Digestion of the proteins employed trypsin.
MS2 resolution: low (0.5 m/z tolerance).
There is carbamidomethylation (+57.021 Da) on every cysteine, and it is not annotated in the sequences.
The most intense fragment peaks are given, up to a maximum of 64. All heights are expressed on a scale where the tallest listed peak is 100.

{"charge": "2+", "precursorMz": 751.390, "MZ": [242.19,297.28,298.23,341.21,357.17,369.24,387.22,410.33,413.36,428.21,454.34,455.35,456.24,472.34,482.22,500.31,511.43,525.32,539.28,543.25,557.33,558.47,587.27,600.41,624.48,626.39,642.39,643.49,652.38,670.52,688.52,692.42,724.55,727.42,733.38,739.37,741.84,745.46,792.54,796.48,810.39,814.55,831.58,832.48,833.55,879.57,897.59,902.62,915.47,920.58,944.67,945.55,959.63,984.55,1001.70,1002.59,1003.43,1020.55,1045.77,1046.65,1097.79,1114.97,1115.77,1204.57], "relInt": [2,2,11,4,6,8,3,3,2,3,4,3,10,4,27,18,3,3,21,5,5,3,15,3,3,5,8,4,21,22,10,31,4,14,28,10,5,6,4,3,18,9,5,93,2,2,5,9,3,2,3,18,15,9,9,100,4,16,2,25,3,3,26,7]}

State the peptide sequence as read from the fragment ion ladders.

For the precursor at m/z 751.390 in charge state 2+, the neutral mass is 1500.765 Da.

y ions read from the C-terminal end; the starting point is water plus a proton (19.018):
y 298.23: +279.21 = residues not identified by this step
y 413.36: +115.13 = D
y 587.27: +173.91 = maybe S + S
y 688.52: +101.25 = T
y 745.46: +56.94 = G
y 832.48: +87.02 = S
y 945.55: +113.07 = L/I
y 1002.59: +57.04 = G
y 1115.77: +113.18 = L/I
Spacing between the final y ion and MH+: 386.00 = residues not identified by this step

From a start of one proton (1.007), the b ions read from the N-terminal end:
b 387.22: +386.21 = residues not identified by this step
b 557.33: +170.11 = maybe A + V, or G + L/I; order not shown
b 670.52: +113.19 = L/I
b 814.55: +144.03 = maybe G + S; order not shown
b 915.47: +100.92 = T
b 1204.57: +289.10 = maybe C(+57.02) + E; order not shown
How far from the last b ion to MH+ minus water? 279.19 = residues not identified by this step

These steps get as far as <gap 386.21>LGLSGT<gap 173.91>D<gap 279.21>, leaving the gaps open. L stands for leucine or isoleucine, which have the same mass.

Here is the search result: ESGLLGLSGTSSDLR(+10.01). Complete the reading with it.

The gap of 386.21 is ESGL, calculated 386.180.
The gap of 173.91 is SS, calculated 174.064.
The gap of 279.21 is LR(+10.01), calculated 279.193.
The whole peptide comes to 1500.766 Da, against 1500.765 measured.

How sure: confident
Assigned peaks:
- 1002.59: y10
- 832.48: y8
- 482.22: b5-H2O or y4-H2O
- 1115.77: y11
- 670.52: b7
- 652.38: b7-H2O
- 539.28: b6-H2O
- 945.55: y9
- 500.31: y4 or b5
- 587.27: y5
- 727.42: y7-H2O
- 298.23: y2
- 688.52: y6
- 739.37: b8-H2O
- 984.55: b11-H2O or y10-H2O
- 814.55: b9
- 369.24: b4-H2O
- 1204.57: b13
- 745.46: y7
- 897.59: b10-H2O
- 557.33: b6
- 472.34: a5
- 1003.43: y10 13C
- 387.22: b4
- 915.47: b10
- 796.48: b9-H2O
- 833.55: y8 13C
- 413.36: y3